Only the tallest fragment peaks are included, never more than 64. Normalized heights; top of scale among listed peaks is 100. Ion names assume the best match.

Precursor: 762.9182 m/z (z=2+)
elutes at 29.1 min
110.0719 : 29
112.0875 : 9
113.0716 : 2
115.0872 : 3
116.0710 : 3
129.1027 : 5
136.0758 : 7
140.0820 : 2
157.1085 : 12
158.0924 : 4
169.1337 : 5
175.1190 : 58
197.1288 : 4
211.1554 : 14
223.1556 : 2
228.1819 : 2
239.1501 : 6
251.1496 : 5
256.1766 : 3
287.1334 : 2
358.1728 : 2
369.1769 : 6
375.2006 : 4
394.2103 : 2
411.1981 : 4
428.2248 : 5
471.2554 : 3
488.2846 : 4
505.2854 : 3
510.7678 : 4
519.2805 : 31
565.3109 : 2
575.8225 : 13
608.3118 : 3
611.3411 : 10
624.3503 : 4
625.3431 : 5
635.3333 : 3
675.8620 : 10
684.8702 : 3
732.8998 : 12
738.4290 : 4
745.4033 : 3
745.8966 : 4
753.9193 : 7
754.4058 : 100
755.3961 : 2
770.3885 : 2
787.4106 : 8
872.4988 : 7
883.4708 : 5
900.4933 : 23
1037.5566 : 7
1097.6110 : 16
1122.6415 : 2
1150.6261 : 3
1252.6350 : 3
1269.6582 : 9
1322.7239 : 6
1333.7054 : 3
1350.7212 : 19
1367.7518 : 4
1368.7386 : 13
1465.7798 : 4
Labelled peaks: 110.0719 imm. H; 112.0875 imm. R-NH3; 136.0758 imm. Y; 157.1085 y1-H2O; 158.0924 y1-NH3; 169.1337 int(PV-CO); 175.1190 y1; 197.1288 int(PV); 223.1556 int(IH-CO); 228.1819 a2; 239.1501 b2-NH3; 251.1496 int(IH); 256.1766 b2; 287.1334 y2-NH3; 358.1728 y3-NH3; 369.1769 int(VD(cam)P); 375.2006 y3; 394.2103 b6++; 411.1981 b3-NH3; 428.2248 b3; 471.2554 y4-NH3; 488.2846 y4; 510.7678 b8-NH3++; 519.2805 b8++; 575.8225 b9++; 608.3118 y5-NH3; 611.3411 b10++; 624.3503 b5; 625.3431 y5; 635.3333 y10++; 675.8620 b11++; 684.8702 y11++; 738.4290 y6; 753.9193 precursor-H2O++; 754.4058 precursor-NH3++; 770.3885 b6-NH3; 787.4106 b6; 872.4988 a7; 883.4708 b7-NH3; 900.4933 b7; 1037.5566 b8; 1097.6110 y9; 1122.6415 a9; 1150.6261 b9; 1252.6350 y10-NH3; 1269.6582 y10; 1322.7239 a11; 1333.7054 b11-NH3; 1350.7212 b11; 1368.7386 y11
Sequence: RVD(cam)PVYIHLAER, 90%
Calculated mass: 1523.8209 Da
Cleavages seen: 10 of 11
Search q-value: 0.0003
Organism: Homo sapiens

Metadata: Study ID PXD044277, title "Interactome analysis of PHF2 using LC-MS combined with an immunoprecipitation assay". The sample is from Homo sapiens. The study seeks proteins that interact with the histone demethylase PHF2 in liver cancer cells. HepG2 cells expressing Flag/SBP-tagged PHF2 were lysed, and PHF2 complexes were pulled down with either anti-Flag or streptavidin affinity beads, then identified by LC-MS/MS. The sample: strain: HepG2; material: cells; genotype: overexpression of Flag/SBP-tagged PHF2; extract: streptavidin affinity pull-down; treatment: bait: Flag/SBP-PHF2. Proteolysis was carried out with trypsin. Mass spectrometer Q Exactive, fragmentation HCD.